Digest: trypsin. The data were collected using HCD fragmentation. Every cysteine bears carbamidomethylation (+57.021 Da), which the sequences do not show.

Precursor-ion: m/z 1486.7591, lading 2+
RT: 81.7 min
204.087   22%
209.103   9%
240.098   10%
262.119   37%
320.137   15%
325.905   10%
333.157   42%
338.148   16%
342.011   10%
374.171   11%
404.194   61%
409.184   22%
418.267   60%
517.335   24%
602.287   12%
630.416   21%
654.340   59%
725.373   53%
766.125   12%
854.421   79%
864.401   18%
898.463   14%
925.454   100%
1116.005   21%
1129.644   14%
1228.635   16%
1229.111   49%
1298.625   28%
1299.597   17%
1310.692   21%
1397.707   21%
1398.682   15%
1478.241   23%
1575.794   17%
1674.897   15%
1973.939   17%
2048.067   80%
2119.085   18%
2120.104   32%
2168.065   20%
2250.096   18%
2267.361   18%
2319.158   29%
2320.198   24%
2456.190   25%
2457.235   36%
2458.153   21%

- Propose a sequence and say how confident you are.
  - NFAAIHAEAPEFVEMSVEQEILVTGIK	0.99

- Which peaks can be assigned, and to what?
  internal HA: 209.103
b2: 262.119
internal HAE-H2O: 320.137
b3: 333.157
internal HAE: 338.148
internal PEF: 374.171
b4: 404.194
internal HAEA: 409.184
y4: 418.267
y5: 517.335
internal PEFVE: 602.287
y6: 630.416
b6: 654.340
b7: 725.373
b8: 854.421
b16-NH3++: 864.401
b9: 925.454
y10: 1129.644
y22++: 1228.635
b12: 1298.625
b13: 1397.707
prec-NH3++: 1478.241
y15: 1674.897
y18: 2048.067
y19: 2119.085
y19 iso1: 2120.104
y21: 2319.158
b22: 2456.190

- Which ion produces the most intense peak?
  That peak, m/z 925.454, is b9: the first 9 residues (NFAAIHAEA), charge 1+.

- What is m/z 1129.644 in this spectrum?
  m/z 1129.644 represents y10, namely the last 10 residues (EQEILVTGIK), charge 1+.

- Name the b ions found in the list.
  b2, b3, b4, b6, b7, b8, b9, b12, b13 and b22.

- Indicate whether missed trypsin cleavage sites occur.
  No.